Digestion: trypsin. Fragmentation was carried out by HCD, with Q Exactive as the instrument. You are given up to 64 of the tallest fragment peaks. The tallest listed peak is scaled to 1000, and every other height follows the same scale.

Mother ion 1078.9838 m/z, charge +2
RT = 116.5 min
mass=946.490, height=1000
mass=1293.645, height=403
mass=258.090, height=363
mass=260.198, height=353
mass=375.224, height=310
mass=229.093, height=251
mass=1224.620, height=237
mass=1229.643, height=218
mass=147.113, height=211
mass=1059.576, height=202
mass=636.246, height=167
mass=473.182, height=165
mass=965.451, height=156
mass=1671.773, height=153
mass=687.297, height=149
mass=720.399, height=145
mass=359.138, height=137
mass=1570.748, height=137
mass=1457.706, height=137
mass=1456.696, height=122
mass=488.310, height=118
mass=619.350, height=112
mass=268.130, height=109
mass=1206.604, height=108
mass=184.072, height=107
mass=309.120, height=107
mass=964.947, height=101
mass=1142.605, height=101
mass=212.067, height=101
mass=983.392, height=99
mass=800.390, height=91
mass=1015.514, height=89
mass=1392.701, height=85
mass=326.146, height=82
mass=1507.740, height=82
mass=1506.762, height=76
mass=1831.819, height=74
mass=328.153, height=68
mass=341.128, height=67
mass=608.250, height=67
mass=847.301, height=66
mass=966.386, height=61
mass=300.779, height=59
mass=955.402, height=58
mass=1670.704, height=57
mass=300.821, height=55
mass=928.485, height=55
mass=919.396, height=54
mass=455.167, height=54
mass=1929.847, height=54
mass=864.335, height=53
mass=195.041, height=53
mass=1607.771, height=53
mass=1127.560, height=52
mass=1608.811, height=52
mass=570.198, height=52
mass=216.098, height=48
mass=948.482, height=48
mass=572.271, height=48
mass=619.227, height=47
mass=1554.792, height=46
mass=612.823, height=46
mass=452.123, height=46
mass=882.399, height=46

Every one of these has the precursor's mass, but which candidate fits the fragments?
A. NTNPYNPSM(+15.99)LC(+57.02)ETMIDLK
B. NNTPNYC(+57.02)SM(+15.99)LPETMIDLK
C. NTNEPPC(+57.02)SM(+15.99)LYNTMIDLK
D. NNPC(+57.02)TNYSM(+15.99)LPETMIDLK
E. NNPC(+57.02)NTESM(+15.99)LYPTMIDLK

NNPC(+57.02)TNYSM(+15.99)LPETMIDLK, choice D. Matched b and y fragment ions: 7 for A, 13 for B, 7 for C, 18 for D and 12 for E.

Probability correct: 0.99
Fragment assignments:
946.490 y8
1293.645 y11
258.090 int PC(+57.02)
260.198 y2
375.224 y3
229.093 b2
1229.643 y11-CH4SO
147.113 y1
1059.576 y9
636.246 int PC(+57.02)TNY
473.182 int NPC(+57.02)T
965.451 y16²⁺ iso1
1671.773 y14
687.297 int PETMID
720.399 y6
359.138 int PC(+57.02)T
1570.748 y13
1457.706 y12 iso1
1456.696 y12
488.310 y4
619.350 y5
1206.604 y10
309.120 b3-NH3
964.947 y16²⁺
212.067 b2-NH3
1392.701 y12-CH4SO
326.146 b3
1506.762 y13-CH4SO
1831.819 y15
328.153 int PET
341.128 int PC(+57.02)T-H2O
847.301 b7-NH3
928.485 y8-H2O
864.335 b7
570.198 b5-NH3
216.098 int TN
572.271 int PETMI